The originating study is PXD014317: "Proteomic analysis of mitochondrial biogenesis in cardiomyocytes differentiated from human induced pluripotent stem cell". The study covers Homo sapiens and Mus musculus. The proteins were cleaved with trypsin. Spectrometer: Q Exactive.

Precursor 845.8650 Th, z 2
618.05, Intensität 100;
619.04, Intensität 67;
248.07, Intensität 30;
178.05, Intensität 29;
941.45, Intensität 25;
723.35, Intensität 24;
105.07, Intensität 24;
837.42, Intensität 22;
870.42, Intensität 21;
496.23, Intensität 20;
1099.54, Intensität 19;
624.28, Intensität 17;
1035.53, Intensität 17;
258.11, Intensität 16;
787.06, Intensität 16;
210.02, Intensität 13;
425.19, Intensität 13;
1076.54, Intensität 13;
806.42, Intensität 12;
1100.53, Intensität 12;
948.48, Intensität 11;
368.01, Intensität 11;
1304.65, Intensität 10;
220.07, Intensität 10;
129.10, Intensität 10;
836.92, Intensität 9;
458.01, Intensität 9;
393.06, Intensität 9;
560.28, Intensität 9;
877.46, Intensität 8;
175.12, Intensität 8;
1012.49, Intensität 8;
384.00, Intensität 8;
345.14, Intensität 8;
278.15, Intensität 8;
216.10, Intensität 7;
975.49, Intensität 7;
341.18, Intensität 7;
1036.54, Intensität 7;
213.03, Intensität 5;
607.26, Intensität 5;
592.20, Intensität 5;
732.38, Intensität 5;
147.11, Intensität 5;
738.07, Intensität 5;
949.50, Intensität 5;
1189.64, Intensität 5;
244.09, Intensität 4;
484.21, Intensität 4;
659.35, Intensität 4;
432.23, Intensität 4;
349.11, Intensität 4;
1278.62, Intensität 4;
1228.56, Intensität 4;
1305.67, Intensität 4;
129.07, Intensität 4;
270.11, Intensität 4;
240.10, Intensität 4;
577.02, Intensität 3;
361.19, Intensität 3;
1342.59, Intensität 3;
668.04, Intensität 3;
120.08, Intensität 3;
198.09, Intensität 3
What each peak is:
147.11 y1 +K
278.15 y2 +M
425.19 y3 +M(+15.99)
496.23 y4 +A
624.28 y5 +Q
723.35 y6 +V
870.42 y7 +F
941.45 y8 +A
1012.49 y9 +A
1228.56 y11 +ES
248.07 b2 +SC(+57.02)
349.11 b3 +T
592.20 b5 +NE
129.10 y1-H2O
361.19 y3-CH4SO
432.23 y4-CH4SO
560.28 y5-CH4SO
607.26 y5-NH3
659.35 y6-CH4SO
806.42 y7-CH4SO
877.46 y8-CH4SO
1035.53 y10-CH4SO
220.07 a2
345.14 internal TNE
120.08 imm. F
ID: SC(+57.02)TNESAAFVQAM(+15.99)MK - fairly high / SC(+57.02)TNESAAFVQAMM(+15.99)K - very low
Calculated monoisotopic mass: 1689.7161 Da
Mass error: -0.4 ppm
Matched intensity: 36%
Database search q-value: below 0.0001
From protein: Carnitine O-palmitoyltransferase 1, muscle isoform (Cpt1b, Q924X2)
Location: 607-621
Organism: Mus musculus
Observed mass: 1689.715 Da
Residues whose order the peaks leave open: S1-C2